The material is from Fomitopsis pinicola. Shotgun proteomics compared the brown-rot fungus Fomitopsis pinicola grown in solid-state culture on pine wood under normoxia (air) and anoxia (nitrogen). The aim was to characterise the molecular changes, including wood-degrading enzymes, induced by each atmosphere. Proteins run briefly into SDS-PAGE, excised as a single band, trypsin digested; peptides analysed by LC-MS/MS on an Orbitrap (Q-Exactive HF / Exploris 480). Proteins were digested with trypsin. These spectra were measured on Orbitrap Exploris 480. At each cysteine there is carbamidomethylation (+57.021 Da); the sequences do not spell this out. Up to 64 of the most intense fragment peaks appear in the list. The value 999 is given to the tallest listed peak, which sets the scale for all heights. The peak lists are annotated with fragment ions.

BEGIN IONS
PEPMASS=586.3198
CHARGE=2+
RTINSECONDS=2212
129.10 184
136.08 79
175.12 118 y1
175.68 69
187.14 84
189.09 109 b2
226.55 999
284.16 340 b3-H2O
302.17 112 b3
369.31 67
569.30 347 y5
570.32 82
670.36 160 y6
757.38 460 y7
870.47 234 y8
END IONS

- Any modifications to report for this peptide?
  The answer is no.

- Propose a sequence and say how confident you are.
  STLLSTPPEAR
Posterior probability: 0.99

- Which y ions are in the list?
  y1, y5, y6, y7 and y8.

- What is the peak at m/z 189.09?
  Assignment for m/z 189.09: b2, i.e. the first 2 residues (ST), charge 1+.

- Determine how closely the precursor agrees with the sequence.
  The error is +0.5 ppm relative to the theoretical m/z of 586.3195.